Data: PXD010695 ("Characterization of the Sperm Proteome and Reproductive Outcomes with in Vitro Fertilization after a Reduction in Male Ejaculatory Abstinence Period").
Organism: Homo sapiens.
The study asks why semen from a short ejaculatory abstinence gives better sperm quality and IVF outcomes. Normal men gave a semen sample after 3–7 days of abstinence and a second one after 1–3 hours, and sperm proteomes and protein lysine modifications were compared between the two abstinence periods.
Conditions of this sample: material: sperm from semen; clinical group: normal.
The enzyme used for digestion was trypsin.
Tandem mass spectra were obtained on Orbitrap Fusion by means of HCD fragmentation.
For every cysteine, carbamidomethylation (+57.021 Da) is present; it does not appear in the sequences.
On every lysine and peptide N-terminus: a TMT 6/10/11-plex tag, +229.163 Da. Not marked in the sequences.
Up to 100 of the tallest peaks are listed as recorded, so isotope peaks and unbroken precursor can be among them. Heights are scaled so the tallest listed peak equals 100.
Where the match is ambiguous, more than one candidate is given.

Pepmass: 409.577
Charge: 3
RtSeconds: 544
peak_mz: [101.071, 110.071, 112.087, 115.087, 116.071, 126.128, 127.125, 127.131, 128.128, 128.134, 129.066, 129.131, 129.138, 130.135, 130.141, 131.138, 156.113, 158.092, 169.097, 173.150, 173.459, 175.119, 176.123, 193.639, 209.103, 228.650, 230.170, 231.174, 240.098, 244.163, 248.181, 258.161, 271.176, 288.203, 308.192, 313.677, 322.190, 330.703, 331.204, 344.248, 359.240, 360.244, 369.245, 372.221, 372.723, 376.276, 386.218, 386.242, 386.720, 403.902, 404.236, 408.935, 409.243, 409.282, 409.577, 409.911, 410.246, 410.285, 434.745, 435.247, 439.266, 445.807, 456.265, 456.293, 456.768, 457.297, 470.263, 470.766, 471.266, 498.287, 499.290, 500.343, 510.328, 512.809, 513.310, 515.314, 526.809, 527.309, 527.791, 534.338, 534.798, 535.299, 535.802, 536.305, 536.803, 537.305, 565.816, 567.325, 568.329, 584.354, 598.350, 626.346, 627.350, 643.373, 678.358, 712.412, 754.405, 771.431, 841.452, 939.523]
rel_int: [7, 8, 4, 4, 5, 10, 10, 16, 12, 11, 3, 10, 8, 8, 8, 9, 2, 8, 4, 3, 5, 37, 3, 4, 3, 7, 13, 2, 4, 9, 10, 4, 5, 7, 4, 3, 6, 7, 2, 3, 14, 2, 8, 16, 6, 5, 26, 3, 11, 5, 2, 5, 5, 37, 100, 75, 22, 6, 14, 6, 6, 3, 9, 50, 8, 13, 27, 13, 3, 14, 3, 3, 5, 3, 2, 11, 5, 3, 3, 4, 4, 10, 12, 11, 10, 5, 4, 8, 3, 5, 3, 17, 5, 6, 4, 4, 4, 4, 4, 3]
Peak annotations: 101.07 is imm Q | 112.09 is imm R-NH3 | 126.13 is reporter ion | 127.13 is reporter ion | 127.13 is reporter ion | 128.13 is reporter ion | 128.13 is reporter ion | 129.13 is reporter ion | 129.14 is reporter ion | 130.14 is reporter ion | 130.14 is reporter ion | 131.14 is reporter ion | 158.09 is y(1)-NH3 | 169.10 is int PA | 175.12 is y(1) | 176.12 is y(1) isotope | 193.64 is b(1) 2+ | 228.65 is y(4) 2+ | 230.17 is whole tag | 231.17 is whole tag isotope | 258.16 is b(2) 2+ | 271.18 is y(2)-NH3 | 288.20 is y(2) | 313.68 is b(3)-NH3 2+ | 322.19 is b(3) 2+ | 359.24 is y(3) | 360.24 is y(3) isotope | 386.22 is b(4) 2+ | 386.72 is b(4) 2+ isotope | 403.90 is precursor-NH3 3+ | 404.24 is precursor-NH3 3+ isotope | 409.58 is precursor 3+ | 409.91 is precursor 3+ isotope | 410.25 is precursor 3+ 2nd isotope | 434.75 is b(5) 2+ | 435.25 is b(5) 2+ isotope | 439.27 is y(4)-NH3 | 456.29 is y(4) | 457.30 is y(4) isotope | 470.26 is b(6) 2+ | 470.77 is b(6) 2+ isotope | 471.27 is b(6) 2+ 2nd isotope | 498.29 is b(2)-NH3 | 499.29 is b(2)-NH3 isotope | 515.31 is b(2) | 526.81 is b(7) 2+ | 527.31 is b(7) 2+ isotope | 567.33 is y(5)-NH3 | 568.33 is y(5)-NH3 isotope | 584.35 is y(5) | 626.35 is b(3)-NH3 | 627.35 is b(3)-NH3 isotope | 643.37 is b(3) | 712.41 is y(6) | 754.41 is b(4)-NH3 | 771.43 is b(4) | 841.45 is y(7) | 939.52 is b(6)
Shortlist:
* REQQPALR (firm)
Mods: only the fixed ones; Calculated mass: 1225.7094 Da; Explained intensity: 73%; Backbone bonds with an ion: 7 of 7; Protein match: Dipeptidyl peptidase 2 (DPP7, Q9UHL4); Position in protein: 478-485; Order not fixed by the main ion series: none